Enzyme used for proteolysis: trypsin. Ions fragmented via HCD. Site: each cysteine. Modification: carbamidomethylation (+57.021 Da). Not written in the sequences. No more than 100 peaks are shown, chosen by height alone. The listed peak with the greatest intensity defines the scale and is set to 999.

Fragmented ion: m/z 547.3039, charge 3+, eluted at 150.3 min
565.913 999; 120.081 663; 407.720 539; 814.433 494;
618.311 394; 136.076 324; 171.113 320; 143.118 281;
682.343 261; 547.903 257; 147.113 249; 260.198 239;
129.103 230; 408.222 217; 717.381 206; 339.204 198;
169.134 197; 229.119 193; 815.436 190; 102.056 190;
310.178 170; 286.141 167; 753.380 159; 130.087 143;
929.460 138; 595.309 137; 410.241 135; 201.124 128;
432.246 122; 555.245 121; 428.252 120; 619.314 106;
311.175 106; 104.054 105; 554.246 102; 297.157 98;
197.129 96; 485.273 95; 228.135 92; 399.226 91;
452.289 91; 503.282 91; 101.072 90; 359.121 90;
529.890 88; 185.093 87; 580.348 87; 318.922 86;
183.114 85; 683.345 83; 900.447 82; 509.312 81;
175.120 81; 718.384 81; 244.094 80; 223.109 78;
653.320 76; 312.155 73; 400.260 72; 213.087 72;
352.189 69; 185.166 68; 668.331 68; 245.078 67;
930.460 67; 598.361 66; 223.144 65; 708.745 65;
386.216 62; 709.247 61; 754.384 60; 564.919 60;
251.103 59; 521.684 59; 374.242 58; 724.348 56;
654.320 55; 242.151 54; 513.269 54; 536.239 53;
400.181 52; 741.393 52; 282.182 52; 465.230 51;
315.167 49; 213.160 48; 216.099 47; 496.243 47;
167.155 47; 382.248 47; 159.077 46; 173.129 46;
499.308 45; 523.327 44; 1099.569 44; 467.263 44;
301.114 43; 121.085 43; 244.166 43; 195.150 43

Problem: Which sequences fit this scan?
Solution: LGASVIGIDPVDENIK (99%)

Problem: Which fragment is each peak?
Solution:
* 102.056 = immonium E
* 129.103 = y1-H2O
* 130.087 = y1-NH3
* 143.118 = a2
* 147.113 = y1
* 171.113 = b2
* 216.099 = internal GAS
* 242.151 = b3
* 260.198 = y2
* 286.141 = internal GID
* 311.175 = b4-H2O
* 312.155 = internal DPV
* 315.167 = internal GASV
* 359.121 = internal DEN
* 374.242 = y3
* 399.226 = internal IGID
* 400.260 = a5
* 407.720 = y7++
* 408.222 = y7++ iso1
* 410.241 = b5-H2O
* 428.252 = b5
* 465.230 = y8++
* 485.273 = y4-H2O
* 503.282 = y4
* 523.327 = b6-H2O
* 555.245 = internal PVDEN
* 580.348 = b7-H2O
* 598.361 = b7
* 618.311 = y5
* 619.314 = y5 iso1
* 668.331 = internal PVDENI
* 717.381 = y6
* 718.384 = y6 iso1
* 814.433 = y7
* 815.436 = y7 iso1
* 929.460 = y8
* 930.460 = y8 iso1
* 1099.569 = y10

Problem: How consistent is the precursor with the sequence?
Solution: Error in ppm: +4.3 (calculated m/z 547.3016).